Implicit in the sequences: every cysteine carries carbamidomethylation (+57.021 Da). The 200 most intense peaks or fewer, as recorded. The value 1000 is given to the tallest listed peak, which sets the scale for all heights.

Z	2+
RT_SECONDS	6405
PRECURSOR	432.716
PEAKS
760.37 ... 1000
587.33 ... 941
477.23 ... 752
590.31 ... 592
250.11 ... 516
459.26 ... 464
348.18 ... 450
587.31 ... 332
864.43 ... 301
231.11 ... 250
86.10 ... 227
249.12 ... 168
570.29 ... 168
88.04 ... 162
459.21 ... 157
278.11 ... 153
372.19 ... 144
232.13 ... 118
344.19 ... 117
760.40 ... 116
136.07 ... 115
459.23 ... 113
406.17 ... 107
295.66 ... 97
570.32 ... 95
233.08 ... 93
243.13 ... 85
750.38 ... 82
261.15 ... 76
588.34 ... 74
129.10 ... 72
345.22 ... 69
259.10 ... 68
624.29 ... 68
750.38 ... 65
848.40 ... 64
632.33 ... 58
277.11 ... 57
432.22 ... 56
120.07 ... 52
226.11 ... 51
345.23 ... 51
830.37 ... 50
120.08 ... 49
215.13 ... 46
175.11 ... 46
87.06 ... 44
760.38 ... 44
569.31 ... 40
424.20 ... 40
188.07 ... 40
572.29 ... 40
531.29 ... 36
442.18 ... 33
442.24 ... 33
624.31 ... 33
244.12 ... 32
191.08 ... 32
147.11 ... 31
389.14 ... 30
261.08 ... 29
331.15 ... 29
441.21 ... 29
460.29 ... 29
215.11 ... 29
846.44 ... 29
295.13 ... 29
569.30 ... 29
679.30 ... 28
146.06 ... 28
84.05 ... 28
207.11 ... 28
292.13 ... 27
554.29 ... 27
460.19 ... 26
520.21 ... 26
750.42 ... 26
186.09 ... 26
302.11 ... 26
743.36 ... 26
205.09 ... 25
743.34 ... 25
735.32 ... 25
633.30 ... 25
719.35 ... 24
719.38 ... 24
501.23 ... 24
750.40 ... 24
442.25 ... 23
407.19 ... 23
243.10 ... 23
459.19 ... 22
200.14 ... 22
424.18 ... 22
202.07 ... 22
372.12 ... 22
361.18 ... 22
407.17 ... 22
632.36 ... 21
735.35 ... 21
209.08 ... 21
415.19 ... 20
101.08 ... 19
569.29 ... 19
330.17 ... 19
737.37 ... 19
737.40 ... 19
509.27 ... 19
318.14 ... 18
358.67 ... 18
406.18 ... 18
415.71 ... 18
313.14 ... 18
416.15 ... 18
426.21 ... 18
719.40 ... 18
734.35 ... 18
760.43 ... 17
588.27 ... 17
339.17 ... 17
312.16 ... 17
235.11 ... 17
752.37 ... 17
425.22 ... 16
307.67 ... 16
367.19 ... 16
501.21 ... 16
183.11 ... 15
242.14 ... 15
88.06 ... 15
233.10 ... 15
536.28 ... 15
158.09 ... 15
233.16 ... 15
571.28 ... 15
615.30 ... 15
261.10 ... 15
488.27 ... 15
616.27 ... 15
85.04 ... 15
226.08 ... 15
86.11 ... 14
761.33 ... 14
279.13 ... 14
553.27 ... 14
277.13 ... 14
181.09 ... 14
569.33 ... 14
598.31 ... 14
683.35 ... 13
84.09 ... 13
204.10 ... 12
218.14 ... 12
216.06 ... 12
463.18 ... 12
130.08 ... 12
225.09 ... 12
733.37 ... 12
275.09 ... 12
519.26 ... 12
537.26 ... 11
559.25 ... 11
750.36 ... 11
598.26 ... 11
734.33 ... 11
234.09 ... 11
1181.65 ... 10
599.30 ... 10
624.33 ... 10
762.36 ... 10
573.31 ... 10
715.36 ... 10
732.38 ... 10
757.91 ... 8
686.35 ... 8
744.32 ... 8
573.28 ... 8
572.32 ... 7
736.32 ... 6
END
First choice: NYQNLGR (secure, 98%)
Mods: none
Bond coverage: 6 of 6
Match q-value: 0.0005
Stretches of unproven order: none
Fragment matches: 175.11 -> y(1), 232.13 -> y(2), 345.23 -> y(3), 459.26 -> y(4), 587.33 -> y(5), 750.38 -> y(6), 278.11 -> b(2), 406.17 -> b(3), 520.21 -> b(4), 633.30 -> b(5), 158.09 -> y(1)-NH3, 442.24 -> y(4)-NH3, 570.29 -> y(5)-NH3, 733.37 -> y(6)-NH3, 389.14 -> b(3)-NH3, 616.27 -> b(5)-NH3, 87.06 -> a(1), 250.11 -> a(2), 424.20 -> parent-NH3²⁺, 864.43 -> parent, 84.05 -> imm. Q-NH3, 86.10 -> imm. L/I, 136.07 -> imm. Y, 407.17 -> b(3) 13C

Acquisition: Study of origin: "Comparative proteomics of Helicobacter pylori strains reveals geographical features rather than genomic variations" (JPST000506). Experimental condition: organism: Helicobacter pylori. Digestion: trypsin.